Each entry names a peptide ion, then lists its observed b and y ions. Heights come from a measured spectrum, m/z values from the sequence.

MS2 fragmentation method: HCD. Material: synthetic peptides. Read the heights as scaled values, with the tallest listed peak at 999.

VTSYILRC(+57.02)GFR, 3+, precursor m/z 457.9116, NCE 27
175.119 20 y1+
201.123 70 b2+
404.716 20 y6++
461.258 60 y7++
539.240 10 y4+
542.790 100 y8++
586.306 999 y9++
636.830 779 y10++

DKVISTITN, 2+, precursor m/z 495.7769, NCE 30
133.061 839 y1+
234.108 999 y2+
244.129 240 b2+
343.198 200 b3+
347.193 50 y3+
456.282 390 b4+
535.272 50 y5+
543.314 70 b5+
644.361 220 b6+
757.445 270 b7+
858.493 120 b8+

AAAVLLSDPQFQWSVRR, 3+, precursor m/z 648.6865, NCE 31
143.081 120 b2+
175.119 30 y1+
214.119 230 b3+
313.187 80 b4+
426.271 30 b5+
602.323 999 y9++
659.836 30 y10++
703.352 180 y11++
759.894 300 y12++
816.436 410 y13++
865.970 80 y14++
901.489 60 y15++

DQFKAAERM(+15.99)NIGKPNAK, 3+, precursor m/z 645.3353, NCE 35
147.113 160 y1+
218.150 150 y2+
244.093 999 b2+
332.193 60 y3+
391.161 90 b3+
429.246 539 y4+
473.741 20 b8++
557.341 30 y5+
572.816 30 y10++
590.293 60 b5+
604.280 20 b10++
614.362 100 y6+
637.338 40 y11++
660.822 10 b11++
661.330 20 b6+
672.856 120 y12++
708.375 340 y13++
727.446 10 y7+
753.380 30 b13++
772.422 160 y14++
841.489 10 y8+
845.956 120 y15++
988.524 30 y9+

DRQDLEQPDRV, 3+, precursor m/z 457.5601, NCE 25
243.637 230 y4++
258.114 60 b4++
272.135 20 b2+
274.187 50 y2+
307.666 20 y5++
314.656 50 b5++
372.188 10 y6++
379.177 180 b6++
389.214 30 y3+
400.194 20 b3+
443.207 40 b7++
486.267 999 y4+
515.221 340 b4+
614.326 210 y5+
628.305 390 b5+
743.368 50 y6+
757.348 310 b6+
885.406 70 b7+

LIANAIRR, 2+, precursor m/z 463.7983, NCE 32
175.119 999 y1+
227.175 716 b2+
258.174 54 y4++
298.213 122 b3+
315.196 149 y5++
331.220 54 y2+
350.714 580 y6++
407.256 675 y7++
412.255 459 b4+
444.304 122 y3+
483.293 95 b5+
515.341 122 y4+
629.384 189 y5+
700.421 837 y6+
752.478 324 b7+
813.505 81 y7+

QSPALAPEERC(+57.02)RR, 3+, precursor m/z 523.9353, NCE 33
175.119 300 y1+
216.098 170 b2+
324.180 30 y4++
388.701 100 y5++
501.749 280 y7++
537.267 380 y8++
593.809 380 y9++
629.328 360 y10++
677.854 999 y11++
721.370 60 y12++

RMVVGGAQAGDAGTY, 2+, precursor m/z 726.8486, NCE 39
182.081 639 y1+
283.129 210 y2+
288.149 50 b2+
336.187 210 b7++
340.150 40 y3+
387.217 180 b3+
400.216 90 b8++
435.734 90 b9++
486.286 260 b4+
543.307 120 b5+
600.329 490 b6+
671.366 490 b7+
799.424 480 b8+
870.461 110 b9+
927.483 100 b10+
1042.510 999 b11+
1113.547 70 b12+
1170.568 130 b13+

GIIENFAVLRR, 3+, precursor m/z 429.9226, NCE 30
171.113 100 b2+
175.119 80 y1+
284.197 20 b3+
307.708 140 y5++
381.243 30 y6++
438.264 260 y7++
444.304 10 y3+
502.785 539 y8++
543.373 20 y4+
559.327 999 y9++
614.410 180 y5+
761.478 10 y6+
875.521 10 y7+

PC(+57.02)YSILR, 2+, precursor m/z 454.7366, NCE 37
175.119 380 y1+
258.091 230 b2+
288.203 80 y2+
401.287 60 y3+
421.154 20 b3+
488.319 280 y4+
508.186 20 b4+
651.382 649 y5+
811.413 999 y6+

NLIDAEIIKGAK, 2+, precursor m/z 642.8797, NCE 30
147.113 50 y1+
228.134 739 b2+
275.171 100 y3+
341.218 280 b3+
403.266 140 y4+
415.261 50 y8++
456.245 40 b4+
472.774 40 y9++
516.350 110 y5+
529.316 270 y10++
585.858 90 y11++
629.434 90 y6+
656.325 30 b6+
758.477 160 y7+
769.409 30 b7+
829.514 250 y8+
944.541 999 y9+
1057.625 829 y10+
1067.609 30 b10+

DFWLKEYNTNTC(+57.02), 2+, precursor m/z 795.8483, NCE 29
179.048 999 y1+
263.103 200 b2+
280.096 769 y2+
394.139 80 y3+
449.182 739 b3+
495.187 50 y4+
562.266 220 b4+
599.282 30 b9++
609.230 50 y5+
664.801 20 y10++
690.361 30 b5+
706.828 90 b11++
772.293 20 y6+
819.404 220 b6+
982.467 180 b7+
1029.431 190 y8+
1096.510 110 b8+
1142.515 120 y9+
1197.557 50 b9+
1311.600 140 b10+
1328.594 40 y10+
1412.648 30 b11+